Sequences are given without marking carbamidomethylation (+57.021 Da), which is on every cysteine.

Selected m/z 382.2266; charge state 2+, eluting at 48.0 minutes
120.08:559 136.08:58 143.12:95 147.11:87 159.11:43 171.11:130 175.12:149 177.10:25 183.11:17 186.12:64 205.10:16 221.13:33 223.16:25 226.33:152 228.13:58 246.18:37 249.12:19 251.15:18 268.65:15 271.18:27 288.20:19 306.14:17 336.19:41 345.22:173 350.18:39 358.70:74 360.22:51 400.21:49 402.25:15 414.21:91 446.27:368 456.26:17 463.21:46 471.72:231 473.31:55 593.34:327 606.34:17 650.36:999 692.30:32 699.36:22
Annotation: y1 +R = 175.12; y2 +L = 288.20; y3 +G = 345.22; y4 +T = 446.27; y5 +F = 593.34; y6 +G = 650.36; b2 +LG = 171.11; y2-NH3 = 271.18; a2 = 143.12; internal GF-CO = 177.10; internal GF = 205.10; internal FT-CO = 221.13; internal FT = 249.12; internal GFT = 306.14; Imm-F = 120.08
Sequences that fit:
#1 LGFTGLR [99%]
PTMs: none
Elemental formula: C35H58N10O9
Calculated monoisotopic mass: 762.4388 Da
Error: -0.2 ppm
Share of listed intensity explained: 69%
Cleavages seen: 6 of 6
Neutral mass: 762.439 Da
Stretches of unproven order: none

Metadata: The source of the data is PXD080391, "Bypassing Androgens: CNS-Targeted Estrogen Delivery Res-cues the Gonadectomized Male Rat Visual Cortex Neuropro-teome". The sample was prepared from Rattus norvegicus. Sample details: strain: Brown Norway; material: visual cortex. Proteins were digested with trypsin. The mass spectrometer used for acquisition was Orbitrap Exploris 480.